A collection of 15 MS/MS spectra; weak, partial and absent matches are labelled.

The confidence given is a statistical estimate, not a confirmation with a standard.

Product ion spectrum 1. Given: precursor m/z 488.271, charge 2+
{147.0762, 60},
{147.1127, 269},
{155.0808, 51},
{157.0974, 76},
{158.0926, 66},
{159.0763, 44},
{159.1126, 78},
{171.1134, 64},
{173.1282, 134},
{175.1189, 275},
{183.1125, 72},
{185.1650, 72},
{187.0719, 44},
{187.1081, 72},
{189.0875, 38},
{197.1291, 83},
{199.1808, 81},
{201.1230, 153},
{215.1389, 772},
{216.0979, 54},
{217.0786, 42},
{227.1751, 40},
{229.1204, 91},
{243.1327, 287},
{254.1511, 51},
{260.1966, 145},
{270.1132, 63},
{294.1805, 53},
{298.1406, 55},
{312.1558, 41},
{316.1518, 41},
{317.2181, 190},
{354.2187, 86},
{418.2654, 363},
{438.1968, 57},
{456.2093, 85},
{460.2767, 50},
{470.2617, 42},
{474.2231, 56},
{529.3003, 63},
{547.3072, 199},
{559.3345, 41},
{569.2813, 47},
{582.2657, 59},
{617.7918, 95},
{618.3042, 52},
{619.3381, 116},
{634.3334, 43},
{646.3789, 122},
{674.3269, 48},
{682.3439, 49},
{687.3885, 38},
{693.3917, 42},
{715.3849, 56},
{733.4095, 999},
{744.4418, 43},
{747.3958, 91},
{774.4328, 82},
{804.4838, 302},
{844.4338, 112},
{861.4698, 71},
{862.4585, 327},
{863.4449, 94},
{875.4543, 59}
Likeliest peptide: IESVETGLK
Confidence: 0.99
Runners-up: n/a
Matched intensity: 59%
Cleavages seen: 8 of 8
Source protein: Mitochondrial ribosome-associated GTPase 1 (MTG1, Q9BT17)
Species: Homo sapiens
Measured neutral mass: 974.527 Da
Assignments: 147.11 y1 | 159.08 internal-TG | 159.11 internal-SV-CO | 171.11 internal-GL | 187.11 internal-SV | 201.12 y4-NH3++ | 215.14 a2 | 229.12 internal-VE | 243.13 b2 | 260.20 y2 | 298.14 internal-ESV-H2O | 312.16 b3-H2O | 316.15 internal-ESV | 317.22 y3 | 418.27 y4 | 529.30 y5-H2O | 547.31 y5 | 646.38 y6 | 733.41 y7 | 844.43 y8-H2O | 862.46 y8

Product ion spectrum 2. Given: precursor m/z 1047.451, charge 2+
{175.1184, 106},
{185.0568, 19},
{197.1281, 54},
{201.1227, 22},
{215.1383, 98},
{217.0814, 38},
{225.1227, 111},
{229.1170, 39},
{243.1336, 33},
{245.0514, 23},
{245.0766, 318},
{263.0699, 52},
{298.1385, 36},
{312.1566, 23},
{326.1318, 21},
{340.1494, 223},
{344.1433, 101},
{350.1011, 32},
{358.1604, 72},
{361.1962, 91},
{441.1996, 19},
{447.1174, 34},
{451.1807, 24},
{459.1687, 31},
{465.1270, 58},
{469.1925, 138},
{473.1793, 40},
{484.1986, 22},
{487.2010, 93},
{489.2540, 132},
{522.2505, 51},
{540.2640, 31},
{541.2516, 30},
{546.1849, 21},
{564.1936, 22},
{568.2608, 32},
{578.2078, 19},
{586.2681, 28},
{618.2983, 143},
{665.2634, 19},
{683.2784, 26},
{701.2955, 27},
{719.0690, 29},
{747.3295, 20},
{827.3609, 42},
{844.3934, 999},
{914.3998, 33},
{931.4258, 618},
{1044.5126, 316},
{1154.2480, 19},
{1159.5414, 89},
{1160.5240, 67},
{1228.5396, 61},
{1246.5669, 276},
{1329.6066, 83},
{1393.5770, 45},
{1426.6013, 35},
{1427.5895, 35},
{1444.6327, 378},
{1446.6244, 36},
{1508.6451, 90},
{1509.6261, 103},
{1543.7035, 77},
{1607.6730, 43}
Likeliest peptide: ELDEVDM[Oxidation]SDLSPEEQWR
Confidence: 0.99
Runners-up: n/a
Matched intensity: 86%
Cleavages seen: 15 of 16
Source protein: E3 ubiquitin ligase RNF121 (RNF121, Q9H920)
Species: Homo sapiens
Measured neutral mass: 2092.887 Da
Assignments: 175.12 y1 | 201.12 internal-LS | 215.14 a2 | 217.08 internal-DE-CO | 225.12 b2-H2O | 229.12 internal-LD | 243.13 b2 | 245.08 internal-DE | 263.07 internal-DM[Oxidation] | 326.13 internal-DEV-H2O | 340.15 b3-H2O | 344.14 internal-DEV | 350.10 internal-DM[Oxidation]S | 358.16 b3 | 361.20 y2 | 459.17 internal-DEVD | 465.13 internal-DM[Oxidation]SD | 469.19 b4-H2O | 487.20 b4 | 489.25 y3 | 568.26 b5-H2O | 586.27 b5 | 618.30 y4 | 683.28 b6-H2O | 701.30 b6 | 747.33 y5 | 827.36 y6-NH3 | 844.39 y6 | 914.40 y7-NH3 | 931.43 y7 | 1044.51 y8 | 1159.54 y9 | 1228.54 y10-H2O | 1246.57 y10 | 1329.61 y11-CH4SO | 1444.63 y12-CH4SO | 1508.65 y12 | 1543.70 y13-CH4SO | 1607.67 y13

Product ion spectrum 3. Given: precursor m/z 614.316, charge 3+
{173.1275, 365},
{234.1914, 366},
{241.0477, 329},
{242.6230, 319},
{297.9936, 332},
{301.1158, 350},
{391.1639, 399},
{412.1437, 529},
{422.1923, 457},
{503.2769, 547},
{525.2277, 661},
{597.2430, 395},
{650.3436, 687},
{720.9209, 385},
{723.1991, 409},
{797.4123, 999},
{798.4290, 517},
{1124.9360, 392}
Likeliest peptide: EGDQLLSTTVFFENIK
Confidence: 0.60
Runners-up: another sequence or form [0.40]
Measured neutral mass: 1839.926 Da
Assignments: 301.12 internal-GDQ | 391.16 internal-FEN | 412.14 b4-H2O | 503.28 y4 | 525.23 b5-H2O | 650.34 y5 | 797.41 y6

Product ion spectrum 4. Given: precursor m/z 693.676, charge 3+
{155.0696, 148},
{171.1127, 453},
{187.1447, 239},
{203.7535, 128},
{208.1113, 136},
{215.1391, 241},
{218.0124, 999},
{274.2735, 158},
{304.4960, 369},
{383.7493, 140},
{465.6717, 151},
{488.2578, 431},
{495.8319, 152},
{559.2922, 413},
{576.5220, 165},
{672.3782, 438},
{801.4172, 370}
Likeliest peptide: AVNDYPSLYYPEMYILK
Confidence: 0.60
Runners-up: another sequence or form [0.40]
Measured neutral mass: 2078.006 Da
Assignments: 171.11 b2 | 187.14 y3++

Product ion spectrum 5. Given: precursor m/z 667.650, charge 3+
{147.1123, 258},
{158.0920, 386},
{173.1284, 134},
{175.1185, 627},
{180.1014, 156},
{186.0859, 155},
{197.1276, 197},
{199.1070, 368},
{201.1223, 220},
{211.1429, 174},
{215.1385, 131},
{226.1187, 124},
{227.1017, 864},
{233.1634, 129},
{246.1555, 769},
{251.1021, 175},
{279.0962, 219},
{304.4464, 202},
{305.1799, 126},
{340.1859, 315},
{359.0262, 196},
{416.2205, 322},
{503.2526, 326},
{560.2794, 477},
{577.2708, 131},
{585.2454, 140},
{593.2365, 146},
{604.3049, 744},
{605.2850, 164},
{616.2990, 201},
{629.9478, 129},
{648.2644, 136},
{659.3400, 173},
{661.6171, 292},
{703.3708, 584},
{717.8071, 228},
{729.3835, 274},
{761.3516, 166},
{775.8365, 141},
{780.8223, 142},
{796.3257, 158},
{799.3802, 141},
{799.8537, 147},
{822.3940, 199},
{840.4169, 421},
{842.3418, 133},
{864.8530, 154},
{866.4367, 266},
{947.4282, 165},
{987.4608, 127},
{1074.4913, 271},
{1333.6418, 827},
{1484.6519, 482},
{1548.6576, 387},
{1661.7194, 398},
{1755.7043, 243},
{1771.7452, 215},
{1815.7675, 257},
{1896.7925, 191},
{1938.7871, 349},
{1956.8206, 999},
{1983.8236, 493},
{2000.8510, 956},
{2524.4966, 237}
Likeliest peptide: IPEINSSDM[Oxidation]SAHVTSPSGR
Confidence: 0.99
Runners-up: n/a
Matched intensity: 29%
Cleavages seen: 11 of 18
Source protein: Filamin-B (FLNB, O75369)
Species: Homo sapiens
Measured neutral mass: 1999.928 Da
Assignments: 158.09 y1-NH3 | 175.12 y1 | 211.14 b2 | 340.19 b3 | 416.22 y4 | 503.25 y5 | 604.30 y6 | 629.95 y18+++ | 703.37 y7 | 717.81 y14++ | 840.42 y8 | 1484.65 y15-CH4SO | 1548.66 y15 | 1661.72 y16

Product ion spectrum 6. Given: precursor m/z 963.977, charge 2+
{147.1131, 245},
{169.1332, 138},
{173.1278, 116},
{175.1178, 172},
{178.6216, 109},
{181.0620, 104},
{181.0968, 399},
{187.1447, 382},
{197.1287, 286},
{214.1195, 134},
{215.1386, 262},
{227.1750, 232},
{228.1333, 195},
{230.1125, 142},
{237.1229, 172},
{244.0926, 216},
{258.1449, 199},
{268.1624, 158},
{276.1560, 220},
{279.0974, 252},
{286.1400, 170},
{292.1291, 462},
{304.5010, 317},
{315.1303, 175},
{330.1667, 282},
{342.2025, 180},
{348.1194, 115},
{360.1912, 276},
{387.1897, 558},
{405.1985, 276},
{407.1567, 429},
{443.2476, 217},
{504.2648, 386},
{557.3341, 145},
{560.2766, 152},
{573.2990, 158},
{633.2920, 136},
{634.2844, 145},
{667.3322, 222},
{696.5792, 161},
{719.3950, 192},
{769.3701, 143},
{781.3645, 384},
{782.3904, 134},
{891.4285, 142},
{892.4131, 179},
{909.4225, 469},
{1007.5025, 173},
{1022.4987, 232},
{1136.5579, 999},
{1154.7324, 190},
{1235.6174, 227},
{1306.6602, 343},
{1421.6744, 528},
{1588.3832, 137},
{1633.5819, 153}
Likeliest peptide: LTYQDAVNLQNYVEEK
Confidence: 0.99
Runners-up: n/a
Matched intensity: 64%
Cleavages seen: 13 of 15
Source protein: E3 ubiquitin-protein ligase UBR5 (UBR5, O95071)
Species: Homo sapiens
Measured neutral mass: 1925.939 Da
Assignments: 147.11 y1 | 187.14 a2 | 197.13 b2-H2O | 214.12 internal-VN | 215.14 b2 | 228.13 internal-NL | 244.09 internal-QD | 258.14 y2-H2O | 276.16 y2 | 286.14 internal-DAV | 292.13 internal-YQ | 315.13 internal-QDA | 360.19 b3-H2O | 387.19 y3-H2O | 405.20 y3 | 407.16 internal-YQD | 504.26 y4 | 560.28 y9-NH3++ | 667.33 y5 | 781.36 y6 | 891.43 y7-H2O | 892.41 y7-NH3 | 909.42 y7 | 1022.50 y8 | 1136.56 y9 | 1235.62 y10 | 1306.66 y11 | 1421.67 y12

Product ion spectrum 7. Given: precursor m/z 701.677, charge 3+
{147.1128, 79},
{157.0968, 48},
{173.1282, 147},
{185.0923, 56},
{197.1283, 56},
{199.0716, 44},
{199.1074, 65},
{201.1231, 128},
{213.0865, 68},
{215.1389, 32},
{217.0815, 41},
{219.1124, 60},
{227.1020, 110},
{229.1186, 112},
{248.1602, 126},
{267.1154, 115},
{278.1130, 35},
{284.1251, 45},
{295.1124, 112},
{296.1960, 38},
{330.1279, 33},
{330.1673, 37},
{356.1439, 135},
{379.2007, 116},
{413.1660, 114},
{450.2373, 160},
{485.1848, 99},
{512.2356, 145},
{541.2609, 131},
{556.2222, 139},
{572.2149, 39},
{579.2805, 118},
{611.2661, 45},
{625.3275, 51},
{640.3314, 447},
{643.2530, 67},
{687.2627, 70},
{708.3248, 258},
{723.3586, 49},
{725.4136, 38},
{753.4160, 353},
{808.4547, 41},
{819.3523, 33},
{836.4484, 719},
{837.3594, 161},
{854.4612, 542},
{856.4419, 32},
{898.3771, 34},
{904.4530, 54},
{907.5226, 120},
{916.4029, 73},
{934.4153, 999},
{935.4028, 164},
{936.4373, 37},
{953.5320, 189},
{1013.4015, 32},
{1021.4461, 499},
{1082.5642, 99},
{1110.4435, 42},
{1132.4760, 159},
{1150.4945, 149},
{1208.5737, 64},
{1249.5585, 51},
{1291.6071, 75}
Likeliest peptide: KPDAEVLTVESPEEEAMTK
Confidence: 0.99
Runners-up: n/a
Matched intensity: 85%
Cleavages seen: 14 of 18
Source protein: Protein AHNAK2 (AHNAK2, Q8IVF2)
Species: Homo sapiens
Measured neutral mass: 2102.009 Da
Assignments: 147.11 y1 | 157.10 internal-SP-CO | 173.13 internal-TV-CO | 185.09 internal-SP | 197.13 internal-LT-H2O | 199.07 internal-ES-H2O | 199.11 internal-PE-CO | 201.12 internal-TV | 213.09 internal-PD | 215.14 internal-LT | 217.08 internal-ES | 227.10 internal-PE | 229.12 internal-EV | 248.16 y2 | 284.13 internal-PDA | 330.13 internal-EEA | 330.17 internal-TVE | 356.14 internal-PEE | 379.20 y3 | 413.17 internal-PDAE | 450.24 y4 | 485.18 internal-PEEE | 512.24 internal-PDAEV | 541.26 b5 | 556.22 internal-PEEEA | 579.28 y5 | 640.33 b6 | 687.26 internal-PEEEAM | 708.32 y6 | 725.41 a7 | 753.42 b7 | 819.35 y7-H2O | 836.45 b8-H2O | 837.36 y7 | 854.46 b8 | 916.40 y8-H2O | 934.42 y8 | 953.53 b9 | 1021.45 y9 | 1082.56 b10 | 1132.48 y10-H2O | 1150.49 y10 | 1249.56 y11

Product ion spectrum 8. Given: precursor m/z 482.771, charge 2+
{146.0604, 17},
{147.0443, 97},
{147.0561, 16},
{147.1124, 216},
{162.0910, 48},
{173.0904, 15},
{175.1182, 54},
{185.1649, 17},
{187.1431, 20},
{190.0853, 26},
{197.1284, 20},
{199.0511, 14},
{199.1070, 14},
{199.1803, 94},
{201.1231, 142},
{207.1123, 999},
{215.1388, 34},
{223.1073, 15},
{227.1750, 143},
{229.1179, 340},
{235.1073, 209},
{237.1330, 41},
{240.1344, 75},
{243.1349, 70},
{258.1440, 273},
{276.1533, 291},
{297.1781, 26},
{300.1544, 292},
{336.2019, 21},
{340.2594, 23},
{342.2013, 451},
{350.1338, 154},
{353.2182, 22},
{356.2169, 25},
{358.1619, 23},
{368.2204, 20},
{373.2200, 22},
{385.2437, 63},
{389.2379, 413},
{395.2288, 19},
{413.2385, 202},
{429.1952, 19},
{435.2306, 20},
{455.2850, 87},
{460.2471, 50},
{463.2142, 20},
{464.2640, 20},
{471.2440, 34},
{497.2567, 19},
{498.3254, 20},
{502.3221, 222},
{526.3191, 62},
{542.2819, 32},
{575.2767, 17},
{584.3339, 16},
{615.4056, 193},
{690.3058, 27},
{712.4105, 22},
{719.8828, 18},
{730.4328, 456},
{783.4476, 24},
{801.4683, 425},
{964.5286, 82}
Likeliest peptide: YADLLLEK
Confidence: 0.99
Runners-up: n/a
Matched intensity: 84%
Cleavages seen: 7 of 7
Source protein: Cell division cycle 5-like protein (CDC5L, Q99459)
Species: Homo sapiens
Measured neutral mass: 963.527 Da
Assignments: 147.11 y1 | 199.18 internal-LL-CO | 201.12 internal-DL-CO | 207.11 a2 | 215.14 internal-LE-CO | 227.18 internal-LL | 229.12 internal-DL | 235.11 b2 | 243.13 internal-LE | 258.14 y2-H2O | 276.15 y2 | 300.15 internal-ADL | 340.26 internal-LLL | 342.20 internal-DLL | 350.13 b3 | 356.22 internal-LLE | 389.24 y3 | 413.24 internal-ADLL | 455.29 internal-DLLL | 463.21 b4 | 502.32 y4 | 615.41 y5 | 730.43 y6 | 801.47 y7 | 964.53 parent

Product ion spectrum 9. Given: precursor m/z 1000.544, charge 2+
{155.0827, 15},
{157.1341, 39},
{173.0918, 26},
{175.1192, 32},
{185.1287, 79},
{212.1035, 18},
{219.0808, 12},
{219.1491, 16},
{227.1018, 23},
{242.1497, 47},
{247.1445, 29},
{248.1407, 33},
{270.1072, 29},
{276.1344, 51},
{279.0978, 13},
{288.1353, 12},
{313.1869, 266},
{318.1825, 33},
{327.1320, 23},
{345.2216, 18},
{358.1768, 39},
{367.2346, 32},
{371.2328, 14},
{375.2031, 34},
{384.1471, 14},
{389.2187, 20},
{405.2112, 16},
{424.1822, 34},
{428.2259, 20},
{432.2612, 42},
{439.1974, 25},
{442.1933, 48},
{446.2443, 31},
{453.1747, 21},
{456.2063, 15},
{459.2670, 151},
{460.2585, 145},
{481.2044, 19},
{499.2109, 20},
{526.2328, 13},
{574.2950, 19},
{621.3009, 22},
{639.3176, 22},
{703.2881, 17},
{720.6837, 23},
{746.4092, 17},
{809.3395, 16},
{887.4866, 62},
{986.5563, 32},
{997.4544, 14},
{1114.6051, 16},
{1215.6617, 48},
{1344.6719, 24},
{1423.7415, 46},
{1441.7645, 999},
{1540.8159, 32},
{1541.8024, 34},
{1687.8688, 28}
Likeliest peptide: SVVSWHYLINEIDRIR
Confidence: 0.25
Runners-up: WTELGALDILQMLGRAGR [0.05]; another sequence or form [0.70]
The fragments do not clearly separate these candidates.
Measured neutral mass: 1999.073 Da
Assignments (top candidate): 175.12 y1 | 1423.74 b12-H2O | 1441.76 b12

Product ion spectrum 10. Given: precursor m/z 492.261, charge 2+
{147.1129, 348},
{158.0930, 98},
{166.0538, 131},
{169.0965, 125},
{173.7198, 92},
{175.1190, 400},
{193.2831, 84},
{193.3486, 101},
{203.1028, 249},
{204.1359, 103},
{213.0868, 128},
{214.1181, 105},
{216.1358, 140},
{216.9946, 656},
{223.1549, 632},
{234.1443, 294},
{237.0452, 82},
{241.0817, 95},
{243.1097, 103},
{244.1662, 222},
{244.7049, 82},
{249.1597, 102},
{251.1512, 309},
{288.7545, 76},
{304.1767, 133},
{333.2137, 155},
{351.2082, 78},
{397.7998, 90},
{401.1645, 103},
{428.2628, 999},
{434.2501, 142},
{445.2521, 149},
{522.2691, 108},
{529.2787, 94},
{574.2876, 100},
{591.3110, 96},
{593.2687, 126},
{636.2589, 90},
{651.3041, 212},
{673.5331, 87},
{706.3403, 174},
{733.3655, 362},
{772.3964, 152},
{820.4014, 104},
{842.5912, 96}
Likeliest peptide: HIAAEEVSK
Confidence: 0.99
Runners-up: n/a
Matched intensity: 33%
Cleavages seen: 5 of 8
Source protein: Germinal-center associated nuclear protein (MCM3AP, O60318)
Species: Homo sapiens
Measured neutral mass: 982.507 Da
Assignments: 147.11 y1 | 216.14 y2-H2O | 223.15 a2 | 234.14 y2 | 251.15 b2 | 304.18 b3-H2O | 333.21 y3 | 401.16 internal-AAEE | 522.27 b5 | 651.30 b6 | 733.37 y7

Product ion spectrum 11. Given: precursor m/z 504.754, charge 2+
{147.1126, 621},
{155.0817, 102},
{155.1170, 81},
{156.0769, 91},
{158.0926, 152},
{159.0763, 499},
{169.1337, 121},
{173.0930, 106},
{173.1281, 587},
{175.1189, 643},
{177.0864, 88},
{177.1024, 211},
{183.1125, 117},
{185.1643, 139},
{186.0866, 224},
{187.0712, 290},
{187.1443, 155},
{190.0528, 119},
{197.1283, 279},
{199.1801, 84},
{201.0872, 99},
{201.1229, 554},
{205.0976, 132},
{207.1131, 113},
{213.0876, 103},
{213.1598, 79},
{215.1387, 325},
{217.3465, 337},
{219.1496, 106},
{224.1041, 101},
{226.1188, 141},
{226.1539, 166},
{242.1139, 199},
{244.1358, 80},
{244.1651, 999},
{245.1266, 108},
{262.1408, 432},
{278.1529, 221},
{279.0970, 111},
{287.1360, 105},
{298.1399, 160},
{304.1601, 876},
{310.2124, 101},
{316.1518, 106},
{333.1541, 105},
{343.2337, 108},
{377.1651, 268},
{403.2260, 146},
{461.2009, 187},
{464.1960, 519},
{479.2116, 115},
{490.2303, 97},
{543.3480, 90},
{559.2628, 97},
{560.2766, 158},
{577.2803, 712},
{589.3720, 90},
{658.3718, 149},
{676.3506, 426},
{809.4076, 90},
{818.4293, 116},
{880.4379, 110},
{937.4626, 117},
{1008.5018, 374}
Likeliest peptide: AGGFVISDDK
Confidence: 0.99
Runners-up: n/a
Matched intensity: 30%
Cleavages seen: 9 of 9
Source protein: Protein TASOR 2 (TASOR2, Q5VWN6)
Species: Homo sapiens
Measured neutral mass: 1007.493 Da
Assignments: 147.11 y1 | 158.09 a3 | 186.09 b3 | 262.14 y2 | 298.14 internal-ISD-H2O | 316.15 internal-ISD | 333.15 b4 | 377.17 y3 | 464.20 y4 | 577.28 y5 | 676.35 y6 | 880.44 y8 | 937.46 y9 | 1008.50 parent

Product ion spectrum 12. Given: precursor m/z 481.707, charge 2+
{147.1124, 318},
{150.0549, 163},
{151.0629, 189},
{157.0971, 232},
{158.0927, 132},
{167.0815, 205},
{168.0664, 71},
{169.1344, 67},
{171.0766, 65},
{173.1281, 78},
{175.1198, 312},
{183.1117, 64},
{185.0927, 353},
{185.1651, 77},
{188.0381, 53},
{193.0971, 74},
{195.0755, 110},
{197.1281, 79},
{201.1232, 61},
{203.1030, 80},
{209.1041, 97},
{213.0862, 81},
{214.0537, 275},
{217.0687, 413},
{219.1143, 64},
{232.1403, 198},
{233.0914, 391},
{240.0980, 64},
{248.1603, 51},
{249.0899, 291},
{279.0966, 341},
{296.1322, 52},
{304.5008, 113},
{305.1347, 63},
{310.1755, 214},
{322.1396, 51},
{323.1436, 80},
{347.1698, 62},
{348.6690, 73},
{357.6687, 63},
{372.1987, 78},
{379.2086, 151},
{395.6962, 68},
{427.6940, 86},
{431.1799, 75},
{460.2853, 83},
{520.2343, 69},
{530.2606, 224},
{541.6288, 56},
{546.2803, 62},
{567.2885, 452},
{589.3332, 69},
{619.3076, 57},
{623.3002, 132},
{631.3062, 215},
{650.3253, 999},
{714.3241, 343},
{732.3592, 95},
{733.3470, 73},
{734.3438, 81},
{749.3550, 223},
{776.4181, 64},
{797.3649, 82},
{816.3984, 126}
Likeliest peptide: TM[Oxidation]M[Oxidation]STFGR
Confidence: 0.99
Runners-up: n/a
Matched intensity: 35%
Cleavages seen: 6 of 7
Source protein: 1,25-dihydroxyvitamin D(3) 24-hydroxylase, mitochondrial (CYP24A1, Q07973)
Species: Homo sapiens
Measured neutral mass: 961.399 Da
Assignments: 158.09 y1-NH3 | 175.12 y1 | 185.09 b2-CH4SO | 232.14 y2 | 249.09 b2 | 357.67 y6++ | 379.21 y3 | 431.18 y7++ | 567.29 y5 | 650.33 y6-CH4SO | 714.32 y6 | 797.36 y7-CH4SO

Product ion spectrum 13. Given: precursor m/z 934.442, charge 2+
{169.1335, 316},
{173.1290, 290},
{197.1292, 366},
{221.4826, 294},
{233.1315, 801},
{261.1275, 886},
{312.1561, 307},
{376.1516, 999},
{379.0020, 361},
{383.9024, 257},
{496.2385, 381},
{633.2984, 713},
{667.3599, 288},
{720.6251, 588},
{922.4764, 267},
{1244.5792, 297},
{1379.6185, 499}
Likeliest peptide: M[Oxidation]LDLLEDFLEHEGYK
Confidence: 0.90
Runners-up: n/a
Matched intensity: 56%
Cleavages seen: 4 of 14
Source protein: Chromodomain-helicase-DNA-binding protein 4 (CHD4, Q14839)
Species: Homo sapiens
Measured neutral mass: 1866.869 Da
Assignments: 197.13 b2-CH4SO | 233.13 a2 | 261.13 b2 | 312.16 b3-CH4SO | 376.15 b3 | 496.24 y4 | 633.30 y5

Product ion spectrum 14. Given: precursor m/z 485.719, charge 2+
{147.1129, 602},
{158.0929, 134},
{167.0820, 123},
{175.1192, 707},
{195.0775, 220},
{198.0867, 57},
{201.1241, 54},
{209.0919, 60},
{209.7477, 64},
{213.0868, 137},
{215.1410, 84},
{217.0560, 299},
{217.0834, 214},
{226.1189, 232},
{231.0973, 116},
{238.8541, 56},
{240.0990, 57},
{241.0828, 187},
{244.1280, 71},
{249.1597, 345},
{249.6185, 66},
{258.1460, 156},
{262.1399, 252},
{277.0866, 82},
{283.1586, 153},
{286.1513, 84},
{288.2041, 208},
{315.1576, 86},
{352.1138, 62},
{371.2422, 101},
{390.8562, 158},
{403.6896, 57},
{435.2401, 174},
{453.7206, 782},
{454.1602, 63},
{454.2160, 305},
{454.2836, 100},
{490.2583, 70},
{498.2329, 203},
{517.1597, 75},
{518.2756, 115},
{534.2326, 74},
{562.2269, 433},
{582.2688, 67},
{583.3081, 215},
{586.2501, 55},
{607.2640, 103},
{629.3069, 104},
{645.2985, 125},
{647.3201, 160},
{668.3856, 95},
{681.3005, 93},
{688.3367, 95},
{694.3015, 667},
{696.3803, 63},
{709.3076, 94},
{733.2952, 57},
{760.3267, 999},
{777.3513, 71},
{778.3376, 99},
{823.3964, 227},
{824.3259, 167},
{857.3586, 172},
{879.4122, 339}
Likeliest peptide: M[Oxidation]REEFDK
Confidence: 0.85
Runners-up: MREEYDK [0.10]
The fragments do not clearly separate these candidates.
Matched intensity: 34%
Cleavages seen: 4 of 6
Source protein: Cleavage and polyadenylation specificity factor subunit 5 (NUDT21, O43809)
Species: Homo sapiens
Measured neutral mass: 969.423 Da
Assignments (top candidate): 147.11 y1 | 244.13 y2-H2O | 262.14 y2 | 403.69 y6-NH3++ | 453.72 parent-CH4SO++ | 498.23 b4-CH4SO | 534.23 a4 | 562.23 b4 | 645.30 b5-CH4SO | 760.33 b6-CH4SO | 823.40 y6 | 824.33 b6

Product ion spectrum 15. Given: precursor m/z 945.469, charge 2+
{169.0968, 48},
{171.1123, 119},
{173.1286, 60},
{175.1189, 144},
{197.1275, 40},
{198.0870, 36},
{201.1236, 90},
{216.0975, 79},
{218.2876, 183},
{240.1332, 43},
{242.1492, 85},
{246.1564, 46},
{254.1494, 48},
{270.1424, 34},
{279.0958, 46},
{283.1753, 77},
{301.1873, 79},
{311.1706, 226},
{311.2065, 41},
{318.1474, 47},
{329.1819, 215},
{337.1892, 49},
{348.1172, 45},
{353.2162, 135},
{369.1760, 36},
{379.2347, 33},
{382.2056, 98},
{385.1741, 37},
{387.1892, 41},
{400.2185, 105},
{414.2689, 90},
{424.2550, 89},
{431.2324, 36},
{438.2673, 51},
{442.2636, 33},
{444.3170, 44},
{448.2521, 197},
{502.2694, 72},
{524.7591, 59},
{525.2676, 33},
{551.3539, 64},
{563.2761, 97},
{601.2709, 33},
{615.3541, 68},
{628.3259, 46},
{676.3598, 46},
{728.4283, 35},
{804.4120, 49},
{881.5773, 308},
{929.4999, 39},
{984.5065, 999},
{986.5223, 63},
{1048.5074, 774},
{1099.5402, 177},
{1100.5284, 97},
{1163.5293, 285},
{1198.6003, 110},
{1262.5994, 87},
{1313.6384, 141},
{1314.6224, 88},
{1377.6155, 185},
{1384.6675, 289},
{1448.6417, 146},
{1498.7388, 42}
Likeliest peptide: IGASLADVDPM[Oxidation]QLDSSVR
Confidence: 0.99
Runners-up: n/a
Matched intensity: 65%
Cleavages seen: 13 of 17
Source protein: ATPase family AAA domain-containing protein 2 (ATAD2, Q6PL18)
Species: Homo sapiens
Measured neutral mass: 1888.923 Da
Assignments: 171.11 b2 | 175.12 y1 | 198.09 internal-GAS-H2O | 216.10 internal-GAS | 242.15 b3 | 301.19 a4 | 311.17 b4-H2O | 329.18 b4 | 414.27 a5 | 424.26 b5-H2O | 442.26 b5 | 448.25 y4 | 524.76 y9++ | 563.28 y5 | 628.33 b7 | 676.36 y6 | 804.41 y7 | 984.51 y9-CH4SO | 1048.51 y9 | 1099.54 y10-CH4SO | 1163.53 y10 | 1198.60 y11-CH4SO | 1262.60 y11 | 1377.62 y12 | 1384.67 y13-CH4SO | 1448.64 y13

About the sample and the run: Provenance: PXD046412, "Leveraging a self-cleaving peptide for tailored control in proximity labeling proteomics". Origin (species): Homo sapiens. The study tests a T2A self-cleaving peptide and a non-cleavable mutant as matched controls for TurboID proximity labeling, so that the protein of interest is present in both experimental and control setups. It is applied to find interactors of the glucocorticoid receptor and the SARS-CoV-2 nucleocapsid and NSP7 proteins in doxycycline-inducible human cells. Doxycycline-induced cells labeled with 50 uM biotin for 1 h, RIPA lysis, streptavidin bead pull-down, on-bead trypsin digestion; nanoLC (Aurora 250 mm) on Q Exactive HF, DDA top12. The protein sample was treated with trypsin for digestion. The instrument used was Q Exactive HF. Where isotope peaks gave a fragment's charge, it was converted to its singly charged m/z.